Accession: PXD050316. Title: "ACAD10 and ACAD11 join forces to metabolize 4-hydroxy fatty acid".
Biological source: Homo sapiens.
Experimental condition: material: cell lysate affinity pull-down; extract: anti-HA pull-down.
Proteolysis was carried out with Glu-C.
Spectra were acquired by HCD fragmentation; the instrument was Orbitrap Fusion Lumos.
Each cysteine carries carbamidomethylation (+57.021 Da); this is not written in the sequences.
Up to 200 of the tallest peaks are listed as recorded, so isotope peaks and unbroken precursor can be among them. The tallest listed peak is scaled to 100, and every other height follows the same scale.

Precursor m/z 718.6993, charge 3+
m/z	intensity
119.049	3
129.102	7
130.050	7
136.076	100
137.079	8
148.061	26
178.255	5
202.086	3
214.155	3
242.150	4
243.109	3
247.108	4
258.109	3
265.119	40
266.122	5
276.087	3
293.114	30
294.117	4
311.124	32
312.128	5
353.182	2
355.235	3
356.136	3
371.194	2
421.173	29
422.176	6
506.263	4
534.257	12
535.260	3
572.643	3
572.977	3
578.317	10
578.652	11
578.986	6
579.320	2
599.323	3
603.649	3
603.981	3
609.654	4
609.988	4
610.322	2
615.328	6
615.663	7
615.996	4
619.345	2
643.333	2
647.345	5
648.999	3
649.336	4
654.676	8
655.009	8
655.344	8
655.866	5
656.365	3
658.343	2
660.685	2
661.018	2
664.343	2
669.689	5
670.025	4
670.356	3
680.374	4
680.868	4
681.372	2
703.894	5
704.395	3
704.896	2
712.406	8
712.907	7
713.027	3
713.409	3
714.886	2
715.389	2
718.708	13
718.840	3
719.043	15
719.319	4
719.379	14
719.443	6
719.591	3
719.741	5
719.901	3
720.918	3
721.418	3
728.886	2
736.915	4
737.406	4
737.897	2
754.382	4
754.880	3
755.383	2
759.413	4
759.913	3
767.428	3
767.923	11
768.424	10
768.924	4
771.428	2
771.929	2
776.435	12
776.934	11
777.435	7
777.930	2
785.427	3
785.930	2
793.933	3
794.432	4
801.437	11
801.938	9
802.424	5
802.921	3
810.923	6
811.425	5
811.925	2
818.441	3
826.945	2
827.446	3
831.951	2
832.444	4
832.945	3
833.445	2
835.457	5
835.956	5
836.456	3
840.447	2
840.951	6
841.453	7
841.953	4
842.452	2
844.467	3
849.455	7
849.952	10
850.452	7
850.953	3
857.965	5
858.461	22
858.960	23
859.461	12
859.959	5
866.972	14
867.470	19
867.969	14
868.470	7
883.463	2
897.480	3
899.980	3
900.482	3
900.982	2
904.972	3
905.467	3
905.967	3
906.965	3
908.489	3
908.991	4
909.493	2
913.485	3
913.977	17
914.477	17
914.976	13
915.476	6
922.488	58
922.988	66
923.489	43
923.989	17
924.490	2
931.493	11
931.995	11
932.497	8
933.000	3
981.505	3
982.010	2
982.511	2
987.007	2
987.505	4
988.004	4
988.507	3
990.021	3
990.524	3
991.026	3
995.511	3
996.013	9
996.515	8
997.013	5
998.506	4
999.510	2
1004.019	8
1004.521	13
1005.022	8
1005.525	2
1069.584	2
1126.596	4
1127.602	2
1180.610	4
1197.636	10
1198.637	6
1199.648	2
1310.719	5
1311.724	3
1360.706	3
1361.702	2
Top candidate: YEQLIAKNRKDIENQYE, probability 0.99
Modified residues: none
Monoisotopic mass: 2153.0753 Da
Mass error: +0.4 ppm
Bond coverage: 11 of 16
Source protein: Keratin, type I cytoskeletal 9 (KRT9, P35527)
Location: 330-346
Species: Homo sapiens
Stretches of unproven order: A6-D11
Fragment ions: 130.050 is y1-H2O, 136.076 is immonium Y, 137.079 is immonium Y isotope, 148.061 is y1, 214.155 is internal QL-CO, 242.150 is internal QL, 243.109 is internal NQ, 258.109 is internal EQ, 265.119 is a2, 266.122 is a2 isotope, 293.114 is b2, 294.117 is b2 isotope, 311.124 is y2, 312.128 is y2 isotope, 353.182 is internal EQL-H2O, 355.235 is internal QLI, 371.194 is internal EQL, 421.173 is b3, 422.176 is b3 isotope, 506.263 is a4, 534.257 is b4, 535.260 is b4 isotope, 619.345 is a5, 647.345 is b5, 664.343 is y16+++, 680.374 is b11++, 713.027 is precursor-NH3+++, 736.915 is b12++, 754.382 is y12++, 754.880 is y12++ isotope, 755.383 is y12++ 2nd isotope, 801.437 is b13++, 801.938 is b13++ isotope, 810.923 is y13++, 811.425 is y13++ isotope, 811.925 is y13++ 2nd isotope, 849.455 is b14-H2O++, 849.952 is b14-NH3++, 850.452 is b14-NH3++ isotope, 850.953 is b14-NH3++ 2nd isotope, 858.461 is b14++, 858.960 is b14++ isotope, 859.461 is b14++ 2nd isotope, 859.959 is b14++ 3rd isotope, 867.470 is y14++, 867.969 is y14++ isotope, 868.470 is y14++ 2nd isotope, 913.485 is b15-H2O++, 913.977 is b15-NH3++, 914.477 is b15-NH3++ isotope, 914.976 is b15-NH3++ 2nd isotope, 915.476 is b15-NH3++ 3rd isotope, 922.488 is b15++, 922.988 is b15++ isotope, 923.489 is b15++ 2nd isotope, 923.989 is b15++ 3rd isotope, 931.493 is y15++, 931.995 is y15++ isotope, 932.497 is y15++ 2nd isotope, 933.000 is y15++ 3rd isotope, 987.007 is y16-H2O++, 987.505 is y16-NH3++, 988.004 is y16-NH3++ isotope, 988.507 is y16-NH3++ 2nd isotope, 995.511 is b16-NH3++, 996.013 is y16++, 996.515 is y16++ isotope, 997.013 is y16++ 2nd isotope, 1004.019 is b16++, 1004.521 is b16++ isotope, 1005.022 is b16++ 2nd isotope, 1005.525 is b16++ 3rd isotope